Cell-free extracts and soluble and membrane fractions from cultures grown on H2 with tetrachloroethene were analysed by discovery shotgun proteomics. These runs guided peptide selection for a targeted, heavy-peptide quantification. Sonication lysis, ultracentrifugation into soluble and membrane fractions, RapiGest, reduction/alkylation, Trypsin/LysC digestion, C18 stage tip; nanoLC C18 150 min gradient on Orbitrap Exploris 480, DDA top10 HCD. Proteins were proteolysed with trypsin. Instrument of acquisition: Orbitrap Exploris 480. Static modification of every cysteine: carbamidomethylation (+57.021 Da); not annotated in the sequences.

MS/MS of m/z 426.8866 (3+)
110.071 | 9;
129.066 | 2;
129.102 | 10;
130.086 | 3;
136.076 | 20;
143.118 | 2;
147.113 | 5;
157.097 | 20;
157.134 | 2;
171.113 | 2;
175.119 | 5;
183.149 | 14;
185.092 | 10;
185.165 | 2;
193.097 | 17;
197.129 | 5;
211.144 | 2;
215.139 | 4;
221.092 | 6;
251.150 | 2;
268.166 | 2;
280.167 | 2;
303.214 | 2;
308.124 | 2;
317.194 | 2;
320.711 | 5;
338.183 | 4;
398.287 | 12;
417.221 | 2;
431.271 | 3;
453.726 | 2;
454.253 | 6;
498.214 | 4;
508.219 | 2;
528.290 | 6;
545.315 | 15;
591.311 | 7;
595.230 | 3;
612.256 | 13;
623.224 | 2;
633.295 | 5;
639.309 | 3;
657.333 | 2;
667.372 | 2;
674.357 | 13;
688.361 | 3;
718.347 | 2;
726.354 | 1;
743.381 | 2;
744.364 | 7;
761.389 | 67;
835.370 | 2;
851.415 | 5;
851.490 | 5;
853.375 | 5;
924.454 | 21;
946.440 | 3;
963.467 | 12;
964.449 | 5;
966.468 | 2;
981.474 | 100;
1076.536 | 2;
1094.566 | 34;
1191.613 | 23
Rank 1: SPIGYSENQRK (99%)
Modifications: none
Chemical formula: C54H87N17O19
Mass error: +1.2 ppm
Intensity explained: 76%
Bonds covered: 10 of 10
Observed mass: 1277.638 Da
Stretches of unproven order: none
Ions assigned: 129.10 = y1-H2O, 130.09 = y1-NH3, 136.08 = imm(Y), 143.12 = IG-CO internal, 147.11 = y1, 157.10 = a2, 171.11 = IG internal, 183.15 = PI-CO internal, 185.09 = b2, 193.10 = GY-CO internal, 211.14 = PI internal, 221.09 = GY internal, 268.17 = PIG internal, 280.17 = b3-H2O, 303.21 = y2, 308.12 = GYS internal, 431.27 = y3, 453.73 = y7-H2O++, 528.29 = y4-NH3, 545.32 = y4, 657.33 = y5-NH3, 674.36 = y5, 743.38 = y6-H2O, 744.36 = y6-NH3, 761.39 = y6, 924.45 = y7, 963.47 = y8-H2O, 964.45 = y8-NH3, 981.47 = y8, 1094.57 = y9, 1191.61 = y10